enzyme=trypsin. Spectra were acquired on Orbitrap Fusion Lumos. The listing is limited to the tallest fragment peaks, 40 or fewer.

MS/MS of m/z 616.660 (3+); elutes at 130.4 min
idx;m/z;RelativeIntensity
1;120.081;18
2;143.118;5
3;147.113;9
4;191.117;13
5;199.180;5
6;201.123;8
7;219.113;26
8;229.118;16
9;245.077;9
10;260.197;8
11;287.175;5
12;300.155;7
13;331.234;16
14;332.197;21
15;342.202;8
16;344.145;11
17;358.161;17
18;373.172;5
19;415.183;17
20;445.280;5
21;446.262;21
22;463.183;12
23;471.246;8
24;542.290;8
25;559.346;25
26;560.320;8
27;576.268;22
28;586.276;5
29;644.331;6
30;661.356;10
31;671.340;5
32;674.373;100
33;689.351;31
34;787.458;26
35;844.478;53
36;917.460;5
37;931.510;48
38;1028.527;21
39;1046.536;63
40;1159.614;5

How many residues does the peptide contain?
Length: 17 residues.

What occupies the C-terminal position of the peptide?
The residue is lysine (K).

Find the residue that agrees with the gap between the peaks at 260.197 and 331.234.
The separation is 71.037, consistent with alanine (A) at residue mass 71.037.

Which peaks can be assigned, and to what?
* 120.081 = immonium F
* 147.113 = y1
* 191.117 = a2
* 201.123 = int LD-CO
* 219.113 = b2
* 229.118 = int LD
* 245.077 = int DE
* 260.197 = y2
* 300.155 = int IDA
* 331.234 = y3
* 332.197 = b3
* 342.202 = int ILD
* 344.145 = int DID
* 358.161 = int LDE
* 373.172 = int IDSG
* 415.183 = int DIDA
* 445.280 = b4
* 446.262 = y4
* 471.246 = int ILDE
* 559.346 = y5
* 661.356 = a6
* 671.340 = b6-H2O
* 674.373 = y6
* 689.351 = b6
* 787.458 = y7
* 844.478 = y8
* 917.460 = b8
* 931.510 = y9
* 1028.527 = y10-H2O
* 1046.536 = y10
* 1159.614 = y11

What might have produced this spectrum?
FAILDEIDSGLDIDALK
ID confidence: 0.99

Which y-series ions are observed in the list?
y1, y2, y3, y4, y5, y6, y7, y8, y9, y10 and y11.

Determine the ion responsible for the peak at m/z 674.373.
Peak at m/z 674.373, assigned y6: the last 6 residues (DIDALK), charge 1+.